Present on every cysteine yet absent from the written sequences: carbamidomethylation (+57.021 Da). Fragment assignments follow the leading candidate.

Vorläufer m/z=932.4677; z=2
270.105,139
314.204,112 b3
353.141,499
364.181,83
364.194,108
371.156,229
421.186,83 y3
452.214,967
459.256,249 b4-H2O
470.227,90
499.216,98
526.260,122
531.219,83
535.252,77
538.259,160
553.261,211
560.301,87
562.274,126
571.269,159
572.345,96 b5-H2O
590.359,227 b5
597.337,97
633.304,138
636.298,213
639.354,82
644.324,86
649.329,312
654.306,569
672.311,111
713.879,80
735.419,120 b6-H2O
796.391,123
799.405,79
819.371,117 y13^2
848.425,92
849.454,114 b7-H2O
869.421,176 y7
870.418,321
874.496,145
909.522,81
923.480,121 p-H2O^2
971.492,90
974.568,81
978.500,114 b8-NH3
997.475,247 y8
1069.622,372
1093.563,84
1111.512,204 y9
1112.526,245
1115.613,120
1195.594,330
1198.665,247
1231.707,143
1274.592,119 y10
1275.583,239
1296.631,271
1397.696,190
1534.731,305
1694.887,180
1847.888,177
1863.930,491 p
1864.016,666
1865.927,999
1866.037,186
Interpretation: LLSYLYNQTSFIMDR
Reliability: 99%
Modified residues: none
Chemical formula: C85H130N20O25S
Bonds covered: 7 of 14
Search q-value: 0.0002
Precursor neutral mass: 1862.921 Da

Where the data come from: The biological source of the sample is Flavobacterium johnsoniae. Sample conditions: medium: CYE medium. Cleaved with trypsin. The mass spectrometer was timsTOF Pro.